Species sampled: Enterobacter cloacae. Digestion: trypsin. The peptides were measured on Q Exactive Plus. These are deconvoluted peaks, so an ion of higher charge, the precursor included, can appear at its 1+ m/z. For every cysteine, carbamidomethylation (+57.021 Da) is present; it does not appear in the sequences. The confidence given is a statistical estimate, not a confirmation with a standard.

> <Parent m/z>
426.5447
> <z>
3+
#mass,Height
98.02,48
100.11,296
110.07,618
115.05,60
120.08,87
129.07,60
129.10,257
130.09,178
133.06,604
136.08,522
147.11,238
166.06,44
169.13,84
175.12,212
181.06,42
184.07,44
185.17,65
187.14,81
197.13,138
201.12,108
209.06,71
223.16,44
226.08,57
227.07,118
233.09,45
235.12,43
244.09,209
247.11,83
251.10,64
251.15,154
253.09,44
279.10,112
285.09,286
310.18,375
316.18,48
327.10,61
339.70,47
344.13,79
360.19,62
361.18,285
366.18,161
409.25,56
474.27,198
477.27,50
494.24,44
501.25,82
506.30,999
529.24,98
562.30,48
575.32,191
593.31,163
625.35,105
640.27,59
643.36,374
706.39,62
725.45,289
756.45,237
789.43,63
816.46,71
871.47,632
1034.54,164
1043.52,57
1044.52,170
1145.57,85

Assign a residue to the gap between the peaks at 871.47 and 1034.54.
The distance between the peaks is 163.07, which fits the residue mass of tyrosine (Y), 163.06.

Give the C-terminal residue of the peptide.
K, lysine.

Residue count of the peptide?
The peptide is 10 residues long.

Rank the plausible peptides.
DQYDLHPVYK
Reliability: 99%

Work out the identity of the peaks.
  110.07 H immonium
  129.10 y1-18
  130.09 y1-17
  136.08 Y immonium
  147.11 y1
  169.13 int(PV-28)
  197.13 int(PV)
  223.16 int(LH-28)
  226.08 b2-18
  227.07 b2-17
  235.12 int(HP)
  244.09 b2
  251.10 int(YD-28)
  251.15 int(LH)
  279.10 int(YD)
  310.18 y2
  360.19 int(PVY)
  366.18 int(DLH)
  409.25 y3
  506.30 y4
  529.24 int(YDLH)
  643.36 y5
  756.45 y6
  871.47 y7
  1034.54 y8
  1145.57 y9-17

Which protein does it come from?
Carbamoyl phosphate synthase large chain (carB, A0AB37VDU7), residues 518 to 527 (not unique: other genes encoding it, 1).